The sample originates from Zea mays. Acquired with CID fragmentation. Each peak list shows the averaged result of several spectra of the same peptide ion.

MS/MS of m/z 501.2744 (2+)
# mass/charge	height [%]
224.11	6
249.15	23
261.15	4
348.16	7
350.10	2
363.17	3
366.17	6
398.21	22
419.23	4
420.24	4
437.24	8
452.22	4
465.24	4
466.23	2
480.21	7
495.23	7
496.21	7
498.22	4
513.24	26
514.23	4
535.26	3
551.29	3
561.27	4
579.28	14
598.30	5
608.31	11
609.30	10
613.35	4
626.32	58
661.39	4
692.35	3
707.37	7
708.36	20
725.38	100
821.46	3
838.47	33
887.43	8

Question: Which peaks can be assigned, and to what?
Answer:
m/z 261.15: y2 +NK
m/z 398.21: y3 +H
m/z 513.24: y4 +D
m/z 626.32: y5 +L
m/z 725.38: y6 +V
m/z 838.47: y7 +L
m/z 495.23: y4-H2O
m/z 496.21: y4-NH3
m/z 608.31: y5-H2O
m/z 609.30: y5-NH3
m/z 707.37: y6-H2O
m/z 708.36: y6-NH3
m/z 821.46: y7-NH3
m/z 249.15: a2
m/z 366.17: LDH internal
m/z 465.24: VLDH internal
m/z 480.21: LDHN internal
m/z 466.23: VLDH internal isotope

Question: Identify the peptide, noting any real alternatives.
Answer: YLVLDHNK
Posterior probability: 0.99

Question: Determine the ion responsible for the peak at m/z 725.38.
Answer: That's y6 at m/z 725.38, in other words the last 6 residues (VLDHNK), charge 1+.

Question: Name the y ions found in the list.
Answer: y2, y3, y4, y5, y6 and y7.